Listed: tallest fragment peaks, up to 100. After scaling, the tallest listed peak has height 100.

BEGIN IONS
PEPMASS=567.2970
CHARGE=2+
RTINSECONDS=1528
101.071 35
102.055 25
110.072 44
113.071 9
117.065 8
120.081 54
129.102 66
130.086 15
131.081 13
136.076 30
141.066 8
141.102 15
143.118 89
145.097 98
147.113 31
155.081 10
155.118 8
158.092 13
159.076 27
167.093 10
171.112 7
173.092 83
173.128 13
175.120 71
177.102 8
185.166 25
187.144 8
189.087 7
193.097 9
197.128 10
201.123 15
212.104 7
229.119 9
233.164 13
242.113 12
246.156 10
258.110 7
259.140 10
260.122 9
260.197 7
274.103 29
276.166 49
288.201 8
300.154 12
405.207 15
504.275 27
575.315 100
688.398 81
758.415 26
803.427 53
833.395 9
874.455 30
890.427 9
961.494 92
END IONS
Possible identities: {"TASADIAVETR": "90%"}
Elemental formula: C46H80N14O19; Theoretical neutral mass: 1132.5724 Da; Error: +6.2 ppm; Cleavages seen: 9 of 10; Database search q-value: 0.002; Neutral mass: 1132.579 Da; Specificity: one end was not made by the enzyme; Residues the ladder does not order: T1-A2
Peak assignments: imm(E) 102.055; AS-CO internal 131.081; AS-H2O internal 141.066; AV-CO internal 143.118; a2 145.097; b2-H2O 155.081; y1-NH3 158.092; AS internal 159.076; AV internal 171.112; b2 173.092; y1 175.120; DI-CO internal 201.123; DI internal 229.119; b3-H2O 242.113; y2-NH3 259.140; b3 260.122; SAD internal 274.103; y2 276.166; ADI internal 300.154; y3 405.207; y4 504.275; y5 575.315; y6 688.398; y7 803.427; y8 874.455; y9 961.494

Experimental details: Enzymatic digestion was performed using trypsin. Instrument: Q Exactive, HCD.